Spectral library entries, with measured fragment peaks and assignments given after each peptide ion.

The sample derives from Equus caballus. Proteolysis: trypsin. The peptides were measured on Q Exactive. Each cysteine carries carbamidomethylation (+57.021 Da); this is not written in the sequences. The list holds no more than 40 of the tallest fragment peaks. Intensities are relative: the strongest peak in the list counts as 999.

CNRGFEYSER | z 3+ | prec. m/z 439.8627
102.056	317	immonium E
110.072	543	?
112.088	102	immonium R-NH3
114.092	56	?
116.017	123	?
116.071	54	?
119.050	54	?
120.082	999	immonium F
129.103	307	?
133.044	174	a1
136.076	950	immonium Y
147.114	118	?
155.082	91	?
156.077	155	?
158.093	172	y1-NH3
175.120	623	y1
189.088	87	internal SE-CO
203.140	177	?
217.083	107	internal SE
247.109	111	?
295.630	95	?
304.144	280	?
304.163	113	y2
391.195	734	y3
414.158	103	b3-NH3
431.185	92	b3
471.179	148	b4-NH3
488.204	193	b4
554.259	590	y4
579.273	87	y9++
607.280	234	a5
635.274	183	b5
665.291	165	y5-H2O
683.301	185	y5
736.320	113	a6
764.318	110	b6
P(correct): 0.99